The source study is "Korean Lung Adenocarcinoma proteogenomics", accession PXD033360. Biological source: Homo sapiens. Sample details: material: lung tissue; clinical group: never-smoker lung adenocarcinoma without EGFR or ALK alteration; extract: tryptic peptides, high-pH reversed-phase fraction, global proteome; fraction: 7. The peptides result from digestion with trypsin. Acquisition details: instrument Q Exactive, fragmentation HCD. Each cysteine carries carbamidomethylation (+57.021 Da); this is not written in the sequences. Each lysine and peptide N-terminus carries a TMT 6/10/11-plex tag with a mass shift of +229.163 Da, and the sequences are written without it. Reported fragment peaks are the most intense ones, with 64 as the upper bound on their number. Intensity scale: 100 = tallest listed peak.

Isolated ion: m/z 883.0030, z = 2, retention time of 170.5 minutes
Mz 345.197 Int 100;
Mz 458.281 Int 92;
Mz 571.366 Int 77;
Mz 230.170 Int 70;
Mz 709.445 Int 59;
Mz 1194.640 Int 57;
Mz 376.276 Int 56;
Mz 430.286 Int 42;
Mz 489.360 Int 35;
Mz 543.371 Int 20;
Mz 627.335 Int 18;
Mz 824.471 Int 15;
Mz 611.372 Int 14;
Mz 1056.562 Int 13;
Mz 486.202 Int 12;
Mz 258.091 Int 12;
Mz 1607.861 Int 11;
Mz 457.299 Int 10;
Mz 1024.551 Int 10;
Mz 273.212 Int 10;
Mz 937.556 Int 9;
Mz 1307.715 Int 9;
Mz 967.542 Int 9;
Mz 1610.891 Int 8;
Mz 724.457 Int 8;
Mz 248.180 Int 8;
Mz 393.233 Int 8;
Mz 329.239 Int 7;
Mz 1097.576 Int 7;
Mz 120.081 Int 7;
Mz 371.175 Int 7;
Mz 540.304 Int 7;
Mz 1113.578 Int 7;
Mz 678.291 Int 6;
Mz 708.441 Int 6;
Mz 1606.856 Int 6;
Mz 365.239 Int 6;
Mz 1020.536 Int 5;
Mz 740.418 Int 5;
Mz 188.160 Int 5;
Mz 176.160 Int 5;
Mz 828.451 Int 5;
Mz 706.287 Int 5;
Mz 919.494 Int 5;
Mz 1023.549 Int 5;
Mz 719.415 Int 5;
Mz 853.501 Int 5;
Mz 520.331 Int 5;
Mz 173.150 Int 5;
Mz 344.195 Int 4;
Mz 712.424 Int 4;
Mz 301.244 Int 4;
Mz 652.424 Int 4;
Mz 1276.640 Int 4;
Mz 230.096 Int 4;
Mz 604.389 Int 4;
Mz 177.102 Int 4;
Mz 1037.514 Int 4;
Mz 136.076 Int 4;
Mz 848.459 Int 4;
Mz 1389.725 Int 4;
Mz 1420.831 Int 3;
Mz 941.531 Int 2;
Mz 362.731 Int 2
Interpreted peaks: y1+ at 376.28 | y2+ at 489.36 | y3+ at 652.42 | y4+ at 709.45 | y5+ at 824.47 | y6+ at 937.56 | y8+ at 1194.64 | y9+ at 1307.72 | b1+ at 345.20 | b2+ at 458.28 | b3+ at 571.37 | b5+ at 828.45 | b6+ at 941.53 | b7+ at 1056.56 | b8+ at 1113.58 | b9+ at 1276.64 | b10+ at 1389.73 | a2+ at 430.29 | a3+ at 543.37 | int. PC-CO at 230.10 | int. PC at 258.09 | int. LPC at 371.18 | int. PCLD at 486.20 | int. PCLDGY at 706.29 | imm Y at 136.08 | whole tag at 230.17
Top hit: DILPCLDGYLK, 0.99
Modified residues: only the fixed ones
Molecular formula: C75[13C]8H135N15[15N]2O22S
Calculated mass: 1763.9897 Da
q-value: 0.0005
Protein: DNA-dependent protein kinase catalytic subunit (PRKDC, P78527)
Residues: 791-801
Residues the ladder does not order: P4-C5
Probably mixed in: VPANLENVGFEVQTAEDDLK/3 at m/z 882.80, with y3+ at 604.39 | b4+ at 611.37 | y4+ at 719.42 | b5+ at 724.46 | y5+ at 848.46 | b6+ at 853.50 | y6+ at 919.49 | b7+ at 967.54 | y7+ at 1020.54